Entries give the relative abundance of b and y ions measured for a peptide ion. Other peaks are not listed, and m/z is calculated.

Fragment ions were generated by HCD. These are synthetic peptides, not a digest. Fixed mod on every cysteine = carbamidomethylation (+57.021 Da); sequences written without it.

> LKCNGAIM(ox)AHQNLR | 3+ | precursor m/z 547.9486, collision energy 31
175.119 / 1627 [y1]
242.186 / 2438 [b2]
288.203 / 319 [y2]
334.185 / 973 [y5 2+]
369.704 / 326 [y6 2+]
402.217 / 930 [b3]
443.222 / 885 [y7 2+]
499.764 / 907 [y8 2+]
530.305 / 2376 [y4]
535.282 / 725 [y9 2+]
563.793 / 2042 [y10 2+]
620.814 / 2805 [y11 2+]
644.318 / 665 [b6]
667.363 / 2976 [y5]
700.830 / 9999 [y12 2+]
738.401 / 3037 [y6]
764.877 / 773 [y13 2+]
885.436 / 2118 [y7]
998.520 / 1023 [y8]
1126.579 / 354 [y10]

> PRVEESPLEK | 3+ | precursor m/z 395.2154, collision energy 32
127.584 / 100 [b2 2+]
147.113 / 4216 [y1]
177.118 / 438 [b3 2+]
241.640 / 4038 [b4 2+]
243.650 / 6879 [y4 2+]
254.161 / 7416 [b2]
276.155 / 6030 [y2]
287.166 / 349 [y5 2+]
306.161 / 4235 [b5 2+]
349.677 / 1961 [b6 2+]
353.230 / 1965 [b3]
389.239 / 4350 [y3]
398.203 / 828 [b7 2+]
482.272 / 8534 [b4]
486.292 / 9999 [y4]
543.793 / 782 [y9 2+]
573.324 / 2254 [y5]
611.315 / 9750 [b5]
698.347 / 4643 [b6]
702.367 / 677 [y6]
795.400 / 177 [b7]
831.409 / 149 [y7]
908.484 / 412 [b8]

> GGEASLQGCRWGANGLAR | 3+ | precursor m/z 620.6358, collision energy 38
115.050 / 1632 [b2]
175.119 / 2702 [y1]
244.093 / 2876 [b3]
315.130 / 495 [b4]
416.262 / 329 [y4]
500.775 / 597 [y9 2+]
530.305 / 517 [y5]
580.791 / 870 [y10 2+]
601.342 / 516 [y6]
609.301 / 6777 [y11 2+]
658.363 / 2355 [y7]
673.331 / 6381 [y12 2+]
729.873 / 4045 [y13 2+]
773.389 / 9999 [y14 2+]
808.907 / 5151 [y15 2+]
844.442 / 2416 [y8]
873.429 / 545 [y16 2+]

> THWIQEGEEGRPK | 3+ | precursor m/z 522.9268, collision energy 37
147.113 / 3581 [y1]
239.114 / 9999 [b2]
244.166 / 4770 [y2]
425.193 / 7773 [b3]
457.288 / 5551 [y4]
538.277 / 3740 [b4]
586.331 / 7094 [y5]
666.336 / 2425 [b5]
715.373 / 2561 [y6]
772.395 / 6098 [y7]
901.437 / 2602 [y8]
1029.496 / 1556 [y9]

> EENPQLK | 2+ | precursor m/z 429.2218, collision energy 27
147.113 / 3755 [y1]
259.092 / 1149 [b2]
260.197 / 1999 [y2]
300.179 / 575 [y5 2+]
388.255 / 1271 [y3]
485.308 / 9999 [y4]
599.351 / 5341 [y5]
728.394 / 418 [y6]

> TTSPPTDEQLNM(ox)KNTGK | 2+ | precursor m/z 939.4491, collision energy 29
147.113 / 111 [y1]
203.103 / 210 [b2]
204.134 / 315 [y2]
305.182 / 506 [y3]
387.187 / 103 [b4]
419.225 / 630 [y4]
547.320 / 258 [y5]
694.355 / 186 [y6]
697.833 / 94 [y12 2+]
700.315 / 213 [b7]
746.359 / 679 [y13 2+]
787.362 / 362 [b14 2+]
794.885 / 9999 [y14 2+]
808.398 / 509 [y7]
838.401 / 2837 [y15 2+]
888.925 / 147 [y16 2+]
957.416 / 126 [b9]
1049.541 / 272 [y9]
1070.500 / 105 [b10]
1178.583 / 546 [y10]
1293.610 / 251 [y11]
1331.578 / 128 [b12]
1394.658 / 209 [y12]
1491.711 / 729 [y13]
1588.764 / 359 [y14]
1675.796 / 117 [y15]

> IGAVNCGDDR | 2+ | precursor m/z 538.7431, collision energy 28
171.113 / 2920 [b2]
175.119 / 738 [y1]
242.150 / 4555 [b3]
290.146 / 904 [y2]
311.616 / 68 [y5 2+]
341.218 / 1149 [b4]
368.638 / 893 [y6 2+]
405.173 / 249 [y3]
418.172 / 953 [y7 2+]
453.690 / 1001 [y8 2+]
455.261 / 705 [b5]
462.194 / 2624 [y4]
482.201 / 949 [y9 2+]
615.292 / 183 [b6]
622.225 / 3010 [y5]
736.268 / 9999 [y6]
787.340 / 211 [b8]
835.336 / 2890 [y7]
902.367 / 155 [b9]
906.373 / 1488 [y8]
963.395 / 4919 [y9]

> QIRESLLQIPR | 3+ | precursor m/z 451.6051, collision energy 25
136.589 / 187 [y2 2+]
175.119 / 528 [y1]
193.132 / 146 [y3 2+]
199.629 / 12 [b3 2+]
242.150 / 644 [b2]
257.161 / 473 [y4 2+]
264.150 / 24 [b4 2+]
272.172 / 3010 [y2]
307.666 / 386 [b5 2+]
313.703 / 1059 [y5 2+]
364.208 / 642 [b6 2+]
370.245 / 40 [y6 2+]
385.256 / 4077 [y3]
398.251 / 160 [b3]
420.751 / 410 [b7 2+]
478.282 / 20 [y8 2+]
484.780 / 453 [b8 2+]
513.314 / 9999 [y4]
527.294 / 105 [b4]
541.322 / 37 [b9 2+]
556.333 / 846 [y9 2+]
612.875 / 393 [y10 2+]
614.326 / 1374 [b5]
626.398 / 2531 [y5]
727.410 / 5410 [b6]
739.482 / 103 [y6]
826.515 / 39 [y7]
840.494 / 1151 [b7]
955.557 / 12 [y8]
968.552 / 422 [b8]

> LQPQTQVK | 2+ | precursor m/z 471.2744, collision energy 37
147.113 / 1825 [y1]
242.150 / 2971 [b2]
246.181 / 875 [y2]
350.703 / 2651 [y6 2+]
374.240 / 868 [y3]
475.287 / 3498 [y4]
603.346 / 1689 [y5]
700.399 / 9999 [y6]

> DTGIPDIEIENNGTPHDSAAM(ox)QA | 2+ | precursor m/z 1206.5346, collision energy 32
217.082 / 2400 [b2]
218.114 / 2221 [y2]
274.103 / 9848 [b3]
365.149 / 2798 [y3]
387.187 / 3371 [b4]
436.186 / 609 [y4]
484.240 / 1117 [b5]
594.255 / 969 [y6]
599.267 / 1398 [b6]
712.351 / 986 [b7]
841.394 / 1269 [b8]
846.341 / 1095 [y8]
943.394 / 9999 [y9]
1013.445 / 1064 [y19 2+]
1024.464 / 468 [b20 2+]
1044.442 / 488 [y10]
1101.463 / 2279 [y11]
1215.506 / 1114 [y12]
1329.549 / 1457 [y13]
1458.591 / 1744 [y14]
1571.675 / 1161 [y15]
1700.718 / 571 [y16]

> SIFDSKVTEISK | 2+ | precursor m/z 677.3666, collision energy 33
147.113 / 3418 [y1]
201.123 / 5112 [b2]
234.145 / 5307 [y2]
347.229 / 1520 [y3]
348.192 / 428 [b3]
402.745 / 192 [y7 2+]
446.261 / 1802 [y8 2+]
463.219 / 586 [b4]
476.271 / 908 [y4]
503.774 / 1355 [y9 2+]
550.251 / 449 [b5]
577.309 / 9999 [y10 2+]
577.319 / 9999 [y5]
633.851 / 503 [y11 2+]
676.388 / 3730 [y6]
678.346 / 917 [b6]
777.414 / 953 [b7]
804.483 / 1365 [y7]
878.462 / 306 [b8]
891.515 / 3027 [y8]
1006.542 / 3232 [y9]
1120.589 / 304 [b10]
1153.610 / 4477 [y10]

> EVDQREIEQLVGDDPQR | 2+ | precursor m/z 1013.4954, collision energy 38
175.119 / 1548 [y1]
303.178 / 136 [y2]
400.230 / 9999 [y3]
515.257 / 970 [y4]
628.305 / 187 [b5]
630.284 / 70 [y5]
687.306 / 358 [y6]
757.348 / 67 [b6]
777.897 / 71 [y13 2+]
786.374 / 293 [y7]
841.926 / 1435 [y14 2+]
870.432 / 46 [b7]
899.440 / 257 [y15 2+]
899.458 / 257 [y8]
948.974 / 209 [y16 2+]
999.474 / 364 [b8]
1027.517 / 207 [y9]
1127.533 / 144 [b9]
1156.559 / 266 [y10]
1240.617 / 135 [b10]
1269.643 / 172 [y11]
1339.685 / 148 [b11]
1398.686 / 258 [y12]
1511.734 / 458 [b13]
1554.787 / 128 [y13]
1626.761 / 950 [b14]

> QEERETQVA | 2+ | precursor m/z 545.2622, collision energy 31
189.123 / 2676 [y2]
258.108 / 936 [b2]
387.175 / 861 [b6 2+]
451.204 / 2671 [b7 2+]
773.342 / 3906 [b6]
832.416 / 2113 [y7]
901.401 / 9999 [b7]
961.458 / 1301 [y8]